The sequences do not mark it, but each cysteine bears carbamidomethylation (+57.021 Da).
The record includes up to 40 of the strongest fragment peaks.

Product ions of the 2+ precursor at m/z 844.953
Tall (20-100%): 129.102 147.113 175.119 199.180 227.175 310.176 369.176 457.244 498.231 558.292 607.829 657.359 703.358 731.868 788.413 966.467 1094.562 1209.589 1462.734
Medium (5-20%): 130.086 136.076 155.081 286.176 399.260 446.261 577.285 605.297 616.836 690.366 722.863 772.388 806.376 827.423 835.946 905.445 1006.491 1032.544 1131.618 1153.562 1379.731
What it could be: {"LLGPVDKGHDVTFYK": "almost certain"}
Formula: C79H121N19O22
Calculated monoisotopic mass: 1687.8934 Da
Matched intensity: 81%
Bond coverage: 12 of 14
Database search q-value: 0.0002
Protein's organism: Homo sapiens
Labelled peaks:
731.868  y13++
310.176  y2
966.467  y8
703.358  y12++
199.180  a2
129.102  y1-H2O
788.413  y14++
1209.589  y10
1462.734  y13
1094.562  y9
147.113  y1
657.359  y5
558.292  y4
457.244  y3
227.175  b2
607.829  b12-H2O++
369.176  internal GPVD
1379.731  b13
136.076  imm. Y
1032.544  b10
772.388  y6
155.081  internal GP
835.946  precursor-H2O++
130.086  y1-NH3
616.836  b12++
605.297  y10++
1131.618  b11
690.366  b13++
722.863  y13-H2O++

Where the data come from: Organism of origin: Homo sapiens. Sample conditions: material: right atrium biopsy; clinical group: mitral valve regurgitation; fraction: 1. Protease: trypsin. Fragmentation by HCD; spectra measured on Q Exactive.